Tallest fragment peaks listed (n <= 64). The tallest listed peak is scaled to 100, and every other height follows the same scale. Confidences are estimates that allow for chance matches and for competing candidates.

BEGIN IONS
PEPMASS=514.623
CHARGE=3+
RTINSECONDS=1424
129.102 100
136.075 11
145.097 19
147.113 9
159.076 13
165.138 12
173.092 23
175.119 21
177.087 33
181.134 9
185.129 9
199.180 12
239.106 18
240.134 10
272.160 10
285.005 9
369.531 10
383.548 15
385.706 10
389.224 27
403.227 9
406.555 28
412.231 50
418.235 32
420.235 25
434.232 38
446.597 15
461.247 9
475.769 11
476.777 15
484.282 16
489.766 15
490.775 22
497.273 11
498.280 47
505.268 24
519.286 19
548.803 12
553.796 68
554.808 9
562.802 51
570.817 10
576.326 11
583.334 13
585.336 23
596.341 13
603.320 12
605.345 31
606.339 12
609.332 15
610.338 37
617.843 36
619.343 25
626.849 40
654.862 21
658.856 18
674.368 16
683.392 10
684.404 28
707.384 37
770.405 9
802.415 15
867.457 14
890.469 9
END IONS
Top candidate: KPPRPGAPGHLGSLAS (secure)
PTMs: none; Monoisotopic mass: 1540.8474 Da; Explained intensity: 23%; Cleavages seen: 7 of 15; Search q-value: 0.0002; Source protein: Focal adhesion kinase 1 (PTK2, Q05397); Residues whose order the peaks leave open: R4-H10, L11-G12, A15-S16
Marked peaks: [(177.087, "y2+"), (610.338, "y13++"), (658.856, "y14++"), (707.384, "y15++"), (498.280, "b10++"), (583.334, "b12++"), (626.849, "b13++"), (683.392, "b14++"), (159.076, "y2-H2O+"), (272.160, "y3-H2O+"), (489.766, "b10-NH3++"), (617.843, "b13-H2O++"), (576.326, "internal PPRPGA")]

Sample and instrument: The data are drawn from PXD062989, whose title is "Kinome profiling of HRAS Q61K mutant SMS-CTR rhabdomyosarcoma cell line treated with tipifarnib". Material from Homo sapiens was analysed. Study of adaptive kinome responses to the farnesyltransferase inhibitor tipifarnib in an HRAS Q61K mutant fusion-negative rhabdomyosarcoma cell line. Cells were exposed to 100 nM tipifarnib for 24 or 48 hours, and active kinases were captured by multiplexed kinase inhibitor beads for LC-MS profiling. Recorded for this sample: strain: SMS-CTR; material: rhabdomyosarcoma cell line; genotype: HRAS Q61K mutant; extract: multiplexed kinase inhibitor bead enrichment. Digest: trypsin. Measured on Q Exactive HF (HCD).